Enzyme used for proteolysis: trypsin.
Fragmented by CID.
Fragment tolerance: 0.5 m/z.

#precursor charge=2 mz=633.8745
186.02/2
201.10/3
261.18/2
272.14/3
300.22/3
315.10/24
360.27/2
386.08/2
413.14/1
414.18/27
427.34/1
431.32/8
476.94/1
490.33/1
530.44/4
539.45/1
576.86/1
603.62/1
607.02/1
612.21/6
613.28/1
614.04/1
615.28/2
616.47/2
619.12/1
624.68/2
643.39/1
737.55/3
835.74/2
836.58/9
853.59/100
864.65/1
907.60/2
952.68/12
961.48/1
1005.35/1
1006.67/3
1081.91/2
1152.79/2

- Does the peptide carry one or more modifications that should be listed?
  Yes. Modification list: carbamylation on the N-terminus.

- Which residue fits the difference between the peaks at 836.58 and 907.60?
  The interval measures 71.02 and matches alanine (A), residue mass 71.04.

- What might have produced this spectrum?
  - [Carbamyl]-AAEVPIIVAVNK - 90%

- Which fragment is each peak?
    261.18 y2
  360.27 y3
  431.32 y4
  530.44 y5
  853.59 y8
  952.68 y9
  315.10 b3
  414.18 b4
  737.55 b7
  836.58 b8
  907.60 b9
  1006.67 b10
  835.74 y8-H2O

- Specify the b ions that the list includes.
  b3, b4, b7, b8, b9 and b10.

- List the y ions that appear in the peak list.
  y2, y3, y4, y5, y8 and y9.

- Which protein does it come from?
  Translation initiation factor IF-2 (infB, P17889), residues 316 to 327.